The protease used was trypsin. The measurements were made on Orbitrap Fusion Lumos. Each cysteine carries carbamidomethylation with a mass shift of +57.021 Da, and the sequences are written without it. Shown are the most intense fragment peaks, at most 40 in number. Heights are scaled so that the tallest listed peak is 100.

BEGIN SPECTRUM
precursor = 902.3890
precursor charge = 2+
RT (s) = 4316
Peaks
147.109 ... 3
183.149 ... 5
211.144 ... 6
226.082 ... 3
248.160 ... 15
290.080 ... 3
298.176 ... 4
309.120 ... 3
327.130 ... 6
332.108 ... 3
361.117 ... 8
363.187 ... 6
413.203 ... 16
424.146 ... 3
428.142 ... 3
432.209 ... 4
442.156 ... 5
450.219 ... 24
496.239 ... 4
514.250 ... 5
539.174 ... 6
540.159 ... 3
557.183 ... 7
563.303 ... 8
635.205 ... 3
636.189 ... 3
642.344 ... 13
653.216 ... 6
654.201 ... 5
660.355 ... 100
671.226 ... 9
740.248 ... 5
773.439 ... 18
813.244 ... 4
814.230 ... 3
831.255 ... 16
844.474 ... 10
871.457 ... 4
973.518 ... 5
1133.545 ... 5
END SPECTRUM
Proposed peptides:
1) (pyro)-QNTDDNCEALPLSDTK | 99%
Modified residues: cyclisation to pyroglutamate on the N-terminus; Mass error: +0.3 ppm; Intensity explained: 93%; Bond coverage: 13 of 15; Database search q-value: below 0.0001
Assignments:
183.149	internal LP-CO
211.144	internal LP
226.082	b2
248.160	y2
290.080	internal CE
298.176	internal PLS
309.120	b3-H2O
327.130	b3
332.108	internal TDD
361.117	internal CEA
363.187	y3
413.203	internal PLSD
424.146	b4-H2O
432.209	y4-H2O
442.156	b4
450.219	y4
514.250	internal PLSDT
539.174	b5-H2O
540.159	b5-NH3
557.183	b5
563.303	y5
642.344	y6-H2O
653.216	b6-H2O
654.201	b6-NH3
660.355	y6
671.226	b6
773.439	y7
813.244	b7-H2O
814.230	b7-NH3
831.255	b7
844.474	y8
973.518	y9
1133.545	y10